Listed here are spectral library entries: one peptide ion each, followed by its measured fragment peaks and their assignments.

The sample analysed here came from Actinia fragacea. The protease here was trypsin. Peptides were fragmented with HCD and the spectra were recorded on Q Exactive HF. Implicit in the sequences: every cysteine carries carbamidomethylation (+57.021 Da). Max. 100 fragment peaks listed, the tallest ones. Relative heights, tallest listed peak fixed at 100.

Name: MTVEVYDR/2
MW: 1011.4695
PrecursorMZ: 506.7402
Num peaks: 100
101.071 4
102.055 4 imm(E)
104.053 35 imm(M)
110.071 100
112.075 5
112.086 4 imm(R-NH3)
116.070 8
120.080 52
129.065 3
129.102 20
130.086 8
136.075 30 imm(Y)
138.065 3
143.081 5
143.117 6
145.060 4
147.112 12
152.081 4
158.092 5 y1-NH3
160.078 43
161.091 10
171.075 6
171.112 3
173.128 16
175.118 51 y1
180.076 3
183.112 5
189.086 7
196.143 5
197.102 7
197.128 9
199.180 9
200.138 4
201.122 21
204.133 4
205.100 29 a2
207.086 3
214.154 6
215.084 27 b2-H2O
225.097 29
227.174 4
228.133 5
229.117 17
233.094 20 b2
233.164 27
235.118 8
255.144 11
261.159 11
263.104 4
273.118 4 y2-NH3
281.112 4
288.135 3
290.144 4 y2
290.159 4
304.112 3
306.158 7
310.174 7
314.152 12 b3-H2O
316.149 4
330.163 4 internal TVE
342.199 4
364.148 3
392.714 5
420.989 4
436.179 5 y3-NH3
437.238 4
437.739 5
438.243 10
453.207 18 y3
480.277 5
486.336 4
497.283 15
498.260 5
552.275 40 y4
563.257 11
587.276 5
609.318 4
625.308 3
650.289 17
653.328 4
663.305 10 y5-H2O
674.399 21
681.317 60 y5
686.344 4
700.388 4
751.336 43
753.332 4
761.321 6
772.383 10
780.385 63 y6
787.486 28
843.380 3
863.415 3 y7-H2O
872.467 3
873.471 8
874.516 47
881.432 35 y7
884.499 10
891.411 5
898.405 6
Est. probability: 0.99

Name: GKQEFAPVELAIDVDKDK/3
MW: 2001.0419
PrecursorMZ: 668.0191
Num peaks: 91
101.071 15 imm(Q)
102.055 36 imm(E)
103.035 7
104.053 7
110.071 13
120.081 43 imm(F)
120.728 7
123.982 6
129.102 100 y1-H2O
130.086 20 y1-NH3
131.081 8
133.042 16
136.075 30
143.117 8
147.076 9
147.112 27 y1
157.133 18 internal LA-CO
159.112 9
169.096 16 b2-NH3
169.133 23 internal PV-CO
171.113 7
173.128 15
175.118 16
183.112 9
185.129 8 internal LA
186.123 40 b2
187.107 14 y3-NH3++
191.793 8
197.128 17 internal PV
201.123 30 internal VE-CO
210.912 24
215.138 21 internal EL-CO
226.117 12
229.118 21 internal VE
233.165 9
243.133 10 internal EL
244.128 15 y2-H2O
258.107 13 internal QE
260.195 10
262.139 15 y2
272.123 8
287.080 9
298.139 9
314.182 15 b3
326.169 27 internal PVE
341.217 16
365.695 9
379.694 28 b7++
383.602 8
390.233 22 y3
416.720 11 y7++
439.253 8 internal PVEL
440.286 12
452.240 11 y8++
454.203 8
476.212 10 internal QEFA
493.748 14 b9++
505.260 32 y4
508.279 12
522.000 8
550.789 11
573.251 8
586.308 10
598.812 8
604.326 29 y5
644.303 8 b6-NH3
661.328 45 b6
671.364 35 y12++
719.354 85 y6
758.377 10 b7
805.479 9
814.428 11 y7-H2O
823.321 14
832.439 75 y7
836.406 11
839.427 8
857.441 28 b8
892.510 10
899.961 10 y16-H2O++
903.475 79 y8
958.485 9
968.483 8 b9-H2O
979.448 12
986.490 75 b9
1016.557 45 y9
1106.512 11
1145.596 27 y10
1170.593 18
1244.671 10 y11
1341.712 21 y12
1985.294 10
Est. probability: 0.99

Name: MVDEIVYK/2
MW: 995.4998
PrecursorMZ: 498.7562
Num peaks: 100
101.071 3
102.055 4 imm(E)
104.053 57 imm(M)
110.071 7
113.071 3
115.086 3
120.080 20
127.050 7
129.102 33 y1-H2O
130.086 9 y1-NH3
131.081 5
131.117 8
132.102 5
133.043 4
136.075 26 imm(Y)
145.060 13
147.112 18 y1
155.045 3
157.133 3
158.099 36
159.076 12
159.091 3
169.133 3
173.055 28
175.118 14
183.112 3
183.148 3
185.091 2
187.144 4
197.128 5
198.087 5
201.122 8
203.120 100 a2
210.567 5
211.143 3
212.102 2
215.102 3
215.138 5
216.097 5
217.082 2
226.118 4
227.102 3
229.118 4
230.076 2
231.115 12 b2
233.148 5
235.144 3
243.133 2
244.165 3
245.076 19
256.092 3
256.128 3
270.071 3
272.159 4
276.116 6
288.081 7
292.164 3 y2-H2O
294.180 4
305.159 4
310.175 36 y2
322.186 64
330.165 4
342.201 3 internal EIV
344.144 8 internal VDE
358.159 35 internal DEI
369.175 2
385.134 2
395.229 3
396.185 2
400.145 2
409.242 16 y3
410.127 2
425.286 2
428.139 5
429.233 2
436.253 4
437.213 17
453.281 5
457.227 22 internal VDEI
475.181 2 b4
520.276 3
522.326 8 y4
527.280 8
545.291 7
550.296 16
556.296 3
580.268 3
651.358 8
652.347 3
679.338 2
687.346 7
690.353 3
708.361 25
737.418 4
738.400 3
765.424 6
766.393 42 y6
805.380 3
823.389 8
865.470 20 y7
Est. probability: 0.99